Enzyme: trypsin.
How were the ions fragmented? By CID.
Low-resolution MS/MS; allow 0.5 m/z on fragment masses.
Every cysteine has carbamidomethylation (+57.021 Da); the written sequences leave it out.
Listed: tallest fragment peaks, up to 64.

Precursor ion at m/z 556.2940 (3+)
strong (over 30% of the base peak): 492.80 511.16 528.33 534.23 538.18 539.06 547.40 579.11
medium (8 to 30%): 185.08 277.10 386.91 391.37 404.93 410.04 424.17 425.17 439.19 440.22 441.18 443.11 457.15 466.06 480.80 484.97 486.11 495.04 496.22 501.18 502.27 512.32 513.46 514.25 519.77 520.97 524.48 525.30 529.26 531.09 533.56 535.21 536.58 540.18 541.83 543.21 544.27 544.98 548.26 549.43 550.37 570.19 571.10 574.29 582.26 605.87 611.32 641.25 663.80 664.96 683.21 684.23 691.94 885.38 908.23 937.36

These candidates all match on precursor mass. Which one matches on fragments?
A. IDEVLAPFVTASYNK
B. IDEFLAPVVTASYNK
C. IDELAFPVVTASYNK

IDEVLAPFVTASYNK (A).

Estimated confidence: high
Explained peaks:
m/z 424.17: y3
m/z 511.16: y4
m/z 582.26: y5
m/z 683.21: y6
m/z 605.87: y11(2+)
m/z 457.15: b4
m/z 570.19: b5
m/z 641.25: b6
m/z 885.38: b8
m/z 443.11: b8(2+)
m/z 492.80: b9(2+)
m/z 543.21: b10(2+)
m/z 579.11: b11(2+)
m/z 439.19: b4-18
m/z 534.23: b10-18(2+)
m/z 571.10: b5 13C
m/z 684.23: y6 13C